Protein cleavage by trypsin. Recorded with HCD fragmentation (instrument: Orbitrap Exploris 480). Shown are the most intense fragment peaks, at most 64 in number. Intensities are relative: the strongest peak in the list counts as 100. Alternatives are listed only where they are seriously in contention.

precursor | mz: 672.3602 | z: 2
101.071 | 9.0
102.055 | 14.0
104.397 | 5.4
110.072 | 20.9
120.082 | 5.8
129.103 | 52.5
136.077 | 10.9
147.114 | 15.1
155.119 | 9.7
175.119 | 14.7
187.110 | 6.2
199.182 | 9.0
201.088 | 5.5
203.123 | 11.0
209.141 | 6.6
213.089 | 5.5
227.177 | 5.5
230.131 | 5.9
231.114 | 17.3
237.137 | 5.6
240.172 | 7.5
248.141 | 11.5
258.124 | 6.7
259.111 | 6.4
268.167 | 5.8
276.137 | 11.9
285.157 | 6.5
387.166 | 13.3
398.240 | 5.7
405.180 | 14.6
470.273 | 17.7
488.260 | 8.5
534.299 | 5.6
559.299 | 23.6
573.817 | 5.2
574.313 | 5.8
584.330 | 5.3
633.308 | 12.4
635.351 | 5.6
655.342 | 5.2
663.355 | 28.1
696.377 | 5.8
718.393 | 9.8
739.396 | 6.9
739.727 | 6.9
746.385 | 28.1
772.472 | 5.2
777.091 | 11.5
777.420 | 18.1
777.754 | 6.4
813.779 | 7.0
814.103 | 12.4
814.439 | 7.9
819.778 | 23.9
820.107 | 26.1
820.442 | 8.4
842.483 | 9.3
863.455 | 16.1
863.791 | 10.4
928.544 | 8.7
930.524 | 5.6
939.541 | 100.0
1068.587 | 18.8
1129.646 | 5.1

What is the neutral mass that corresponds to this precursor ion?
1342.706 Da, from (m/z − 1.00728) × 2.

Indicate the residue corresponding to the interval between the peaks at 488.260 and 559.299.
The residue matching the gap of 71.039 is alanine (A), residue mass 71.037.

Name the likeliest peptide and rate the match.
QFEPGILAQANR
How sure: very high
Alternative assignments: none found

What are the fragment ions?
m/z 175.119: y1
m/z 488.260: y4
m/z 559.299: y5
m/z 842.483: y8
m/z 939.541: y9
m/z 470.273: y9 2+
m/z 1068.587: y10
m/z 276.137: b2
m/z 405.180: b3
m/z 258.124: b2-H2O
m/z 259.111: b2-NH3
m/z 387.166: b3-H2O
m/z 101.071: a1
m/z 248.141: a2
m/z 663.355: parent-H2O 2+
m/z 268.167: PGI internal
m/z 102.055: imm. E
m/z 120.082: imm. F

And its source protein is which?
Mg-protoporphyrin IX chelatase (DEACI_4049, A0A8S0XD79), residues 127 to 138.